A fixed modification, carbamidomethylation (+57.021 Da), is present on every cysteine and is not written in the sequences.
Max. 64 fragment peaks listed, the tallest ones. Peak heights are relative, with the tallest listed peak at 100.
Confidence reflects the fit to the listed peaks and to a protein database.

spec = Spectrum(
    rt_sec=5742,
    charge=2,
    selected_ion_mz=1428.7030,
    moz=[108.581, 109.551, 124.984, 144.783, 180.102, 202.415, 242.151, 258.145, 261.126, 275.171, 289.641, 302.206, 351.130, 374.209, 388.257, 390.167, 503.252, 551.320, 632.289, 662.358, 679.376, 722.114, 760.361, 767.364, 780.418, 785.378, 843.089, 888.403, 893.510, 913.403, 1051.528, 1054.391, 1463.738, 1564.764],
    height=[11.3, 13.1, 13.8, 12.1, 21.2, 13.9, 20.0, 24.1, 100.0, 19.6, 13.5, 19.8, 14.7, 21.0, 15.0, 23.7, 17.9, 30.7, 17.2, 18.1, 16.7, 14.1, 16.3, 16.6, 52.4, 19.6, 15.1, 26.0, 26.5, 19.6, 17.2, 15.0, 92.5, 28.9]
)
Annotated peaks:
  275.171 y2
  388.257 y3
  551.320 y4
  679.376 y5
  780.418 y6
  893.510 y7
  1463.738 y13
  1564.764 y14
  261.126 b2
  374.209 b3
  503.252 b4
  632.289 b5
  760.361 b6
  888.403 b7
  258.145 y2-NH3
  662.358 y5-NH3
  242.151 int(QL)
  390.167 int(M[+15.9949]LE)
Peptide: LM[+15.9949]LEEQQYQLTPDAESALTQYIQK
ID confidence: secure, 99%
Mods: oxidation on M2
Elemental formula: C125H198N30O44S
Calculated mass: 2855.3899 Da
Precursor error: +0.5 ppm
Explained intensity: 69%
Bonds covered: 14 of 23
Protein match: Rubisco expression protein (cbbX, A0A6B9XT36)
Position in protein: 210-233
Taxon: Phaeodactylum tricornutum
Observed mass: 2855.391 Da
Order taken from the database: L1-M2, Y8-L10, P12-A17, Q23-K24

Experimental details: The origin of the sample is Phaeodactylum tricornutum. Enzyme: trypsin. Mass spectrometer Q Exactive HF, fragmentation HCD.